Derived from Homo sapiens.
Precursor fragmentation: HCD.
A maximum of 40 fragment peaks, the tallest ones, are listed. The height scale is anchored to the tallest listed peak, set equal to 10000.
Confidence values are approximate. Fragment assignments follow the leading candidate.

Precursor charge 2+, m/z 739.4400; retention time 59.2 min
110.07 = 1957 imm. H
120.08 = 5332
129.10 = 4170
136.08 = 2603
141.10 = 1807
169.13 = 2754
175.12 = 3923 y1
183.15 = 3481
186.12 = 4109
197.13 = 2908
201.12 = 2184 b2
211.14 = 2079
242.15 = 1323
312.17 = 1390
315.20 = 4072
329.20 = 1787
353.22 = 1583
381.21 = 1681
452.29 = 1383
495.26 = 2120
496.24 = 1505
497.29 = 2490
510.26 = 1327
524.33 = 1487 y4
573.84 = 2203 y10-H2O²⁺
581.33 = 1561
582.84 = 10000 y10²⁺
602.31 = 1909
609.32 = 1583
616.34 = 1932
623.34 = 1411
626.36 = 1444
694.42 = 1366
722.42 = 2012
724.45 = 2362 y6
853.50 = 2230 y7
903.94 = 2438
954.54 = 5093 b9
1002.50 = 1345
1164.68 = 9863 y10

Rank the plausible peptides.
ISIPLTETVVLHR
Est. probability: 90%
Alternative assignments: none close

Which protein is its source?
C-Jun-amino-terminal kinase-interacting protein 3 (MAPK8IP3, Q9UPT6), residues 1167 to 1179.

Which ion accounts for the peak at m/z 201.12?
The peak at m/z 201.12 belongs to b2, i.e. the first 2 residues (IS), charge 1+.

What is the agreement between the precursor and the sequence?
The calculated m/z equals 739.4405; accordingly, the error equals -0.7 ppm.

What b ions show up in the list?
b2 and b9.